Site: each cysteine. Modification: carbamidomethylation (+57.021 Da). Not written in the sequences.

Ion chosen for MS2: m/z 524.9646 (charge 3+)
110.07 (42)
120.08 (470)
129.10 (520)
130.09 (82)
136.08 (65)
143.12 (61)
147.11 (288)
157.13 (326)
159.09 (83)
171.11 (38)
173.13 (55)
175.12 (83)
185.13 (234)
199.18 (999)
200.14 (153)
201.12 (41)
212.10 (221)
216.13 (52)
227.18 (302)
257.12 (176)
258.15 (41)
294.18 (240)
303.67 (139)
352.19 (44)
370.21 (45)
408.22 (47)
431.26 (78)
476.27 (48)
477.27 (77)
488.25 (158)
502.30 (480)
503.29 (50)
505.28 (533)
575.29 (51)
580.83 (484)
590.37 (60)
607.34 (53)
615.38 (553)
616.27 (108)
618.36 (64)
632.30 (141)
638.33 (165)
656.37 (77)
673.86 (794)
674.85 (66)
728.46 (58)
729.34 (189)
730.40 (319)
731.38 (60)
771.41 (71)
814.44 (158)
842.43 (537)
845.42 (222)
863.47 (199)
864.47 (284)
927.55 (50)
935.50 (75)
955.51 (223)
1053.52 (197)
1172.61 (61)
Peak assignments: 147.11 (y1) | 294.18 (y2) | 408.22 (y3) | 505.28 (y4) | 618.36 (y5) | 580.83 (y10++) | 638.33 (y11++) | 673.86 (y12++) | 730.40 (y13++) | 227.18 (b2) | 842.43 (b8) | 955.51 (b9) | 129.10 (y1-H2O) | 130.09 (y1-NH3) | 488.25 (y4-NH3) | 199.18 (a2) | 814.44 (a8) | 157.13 (internal LA-CO) | 185.13 (internal LA) | 212.10 (internal PN) | 120.08 (imm F)
Top hit: LLADGRTDLLPNFK (0.99)
Modified residues: none | Chemical formula: C71H117N19O21 | Share of listed intensity explained: 62% | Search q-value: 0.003 | Neutral mass: 1571.872 Da
Probable second peptide in the scan: SKMVEGVNILANAVK (3+), giving 216.13 (b2) | 431.26 (y4) | 502.30 (y5) | 615.38 (y6) | 632.30 (b6) | 728.46 (y7) | 845.42 (b8)

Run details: Sample from Burkholderia sp. H5.7(2011). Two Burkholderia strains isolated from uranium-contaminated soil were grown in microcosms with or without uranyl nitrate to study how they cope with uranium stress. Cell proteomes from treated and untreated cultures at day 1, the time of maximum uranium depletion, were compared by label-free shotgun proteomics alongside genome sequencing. Sample details: strain: SRS-46; genome: SAMN08567954; material: cells; treatment: uranyl nitrate; dose: 1000 µM uranium; time: 1 day; medium: 4 M medium with 0.04% yeast extract. The sample was digested using trypsin. Spectra were acquired on Q Exactive.